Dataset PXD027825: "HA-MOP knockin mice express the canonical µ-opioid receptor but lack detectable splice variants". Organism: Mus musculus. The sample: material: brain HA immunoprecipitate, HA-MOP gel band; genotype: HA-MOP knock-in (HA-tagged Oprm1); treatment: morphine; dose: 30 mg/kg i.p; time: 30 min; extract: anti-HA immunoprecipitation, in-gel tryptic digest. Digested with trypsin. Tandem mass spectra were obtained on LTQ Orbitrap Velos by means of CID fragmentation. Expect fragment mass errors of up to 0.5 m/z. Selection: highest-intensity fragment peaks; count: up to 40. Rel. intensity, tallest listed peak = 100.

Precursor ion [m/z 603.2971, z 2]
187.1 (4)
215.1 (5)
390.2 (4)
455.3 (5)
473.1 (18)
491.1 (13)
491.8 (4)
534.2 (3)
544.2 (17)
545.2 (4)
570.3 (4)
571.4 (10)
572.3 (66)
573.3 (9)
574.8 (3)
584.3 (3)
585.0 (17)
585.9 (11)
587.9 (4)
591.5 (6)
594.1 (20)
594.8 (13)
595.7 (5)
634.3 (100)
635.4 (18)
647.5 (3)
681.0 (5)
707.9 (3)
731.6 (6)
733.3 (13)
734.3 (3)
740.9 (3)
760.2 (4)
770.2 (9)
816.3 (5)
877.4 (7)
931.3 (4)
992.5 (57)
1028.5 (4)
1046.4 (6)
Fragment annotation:
y3: 390.2
y5: 634.3
y6: 733.3
y8^2: 491.1
b4: 473.1
b5: 572.3
b7: 816.3
b8: 931.3
b4-H2O: 455.3
a5: 544.2
prec-H2O^2: 594.1
b5 M+1: 573.3
y5 M+1: 635.4
y6 M+1: 734.3
ID: [-17.0265]-QITM[+15.9949]VPFDQK [near certain]
PTMs: cyclisation to pyroglutamate on the N-terminus and oxidation on M4; Elemental formula: C54H84N12O17S; Theoretical neutral mass: 1204.5798 Da; Error: -0.1 ppm; Share of listed intensity explained: 59%; Backbone bonds with an ion: 5 of 9; Species: Mus musculus; Precursor neutral mass: 1204.580 Da; Residues whose order the peaks leave open: Q1-I2, T3-M4, P6-F7, Q9-K10